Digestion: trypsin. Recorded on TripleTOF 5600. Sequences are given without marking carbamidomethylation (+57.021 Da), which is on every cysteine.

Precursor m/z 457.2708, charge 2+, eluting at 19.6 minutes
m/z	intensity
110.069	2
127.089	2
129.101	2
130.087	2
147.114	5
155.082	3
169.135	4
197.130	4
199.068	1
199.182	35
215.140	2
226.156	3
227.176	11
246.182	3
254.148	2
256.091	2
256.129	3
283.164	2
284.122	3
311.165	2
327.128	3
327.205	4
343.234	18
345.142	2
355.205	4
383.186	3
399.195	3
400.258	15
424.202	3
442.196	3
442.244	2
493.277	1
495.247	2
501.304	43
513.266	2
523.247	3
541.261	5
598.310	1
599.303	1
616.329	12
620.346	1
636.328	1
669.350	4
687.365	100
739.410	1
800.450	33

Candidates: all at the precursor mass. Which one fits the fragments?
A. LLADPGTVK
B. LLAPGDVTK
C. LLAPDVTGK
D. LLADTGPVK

Pick D, LLADTGPVK. b and y ions matched: 7 for A, 5 for B, 5 for C and 9 for D.

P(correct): 0.99
Fragment ions: 129.101 = y(1)-H2O, 130.087 = y(1)-NH3, 147.114 = y(1), 155.082 = GP internal, 169.135 = PV-CO internal, 197.130 = PV internal, 199.182 = a(2), 227.176 = b(2), 246.182 = y(2), 254.148 = GPV internal, 256.129 = TGP internal, 343.234 = y(3), 345.142 = ADTG internal, 400.258 = y(4), 501.304 = y(5), 598.310 = y(6)-H2O, 599.303 = y(6)-NH3, 616.329 = y(6), 669.350 = y(7)-H2O, 687.365 = y(7), 800.450 = y(8)